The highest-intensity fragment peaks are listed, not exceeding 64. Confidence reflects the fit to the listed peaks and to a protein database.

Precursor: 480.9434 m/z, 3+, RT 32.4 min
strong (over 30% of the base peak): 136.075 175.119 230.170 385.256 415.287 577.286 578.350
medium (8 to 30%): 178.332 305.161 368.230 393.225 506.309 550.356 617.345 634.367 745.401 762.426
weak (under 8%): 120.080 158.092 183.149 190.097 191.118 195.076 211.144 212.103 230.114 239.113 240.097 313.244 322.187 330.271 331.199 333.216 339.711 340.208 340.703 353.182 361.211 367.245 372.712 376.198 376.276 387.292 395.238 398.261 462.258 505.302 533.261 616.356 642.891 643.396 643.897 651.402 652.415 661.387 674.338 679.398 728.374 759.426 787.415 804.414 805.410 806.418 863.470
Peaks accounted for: {"y1 +R": 175.119, "y2 +F": 322.187, "y3 +A": 393.225, "y4 +L": 506.309, "y5 +Q": 634.367, "y6 +Q": 762.426, "y7 +T": 863.470, "b2 +K[TMT6plex]G": 415.287, "b3 +Y": 578.350, "b4 +T": 679.398, "y1-NH3": 158.092, "y2-NH3": 305.161, "y3-NH3": 376.198, "y5-NH3": 617.345, "y6-NH3": 745.401, "b2-NH3": 398.261, "b4-H2O": 661.387, "b4-H2O++": 331.199, "a1": 330.271, "a2": 387.292, "a3": 550.356, "a4": 651.402, "internal TQ-H2O": 212.103, "internal TQ": 230.114, "F immonium": 120.080, "Y immonium": 136.075, "cleaved tag": 230.170}
Rank 1: K[TMT6plex]GYTQQLAFR (confidence 0.85); [TMT6plex]-KGYTQQLAFR (confidence 0.15)
The doubt is over which residue is modified.
PTMs: a TMT 6/10/11-plex tag on K1 | Observed mass: 1439.808 Da | Residues the ladder does not order: K1-G2

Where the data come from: Sample organism: Homo sapiens. The sample: material: cultured cells. Digest: trypsin. Tandem mass spectra were obtained on Orbitrap Fusion Lumos by means of HCD fragmentation.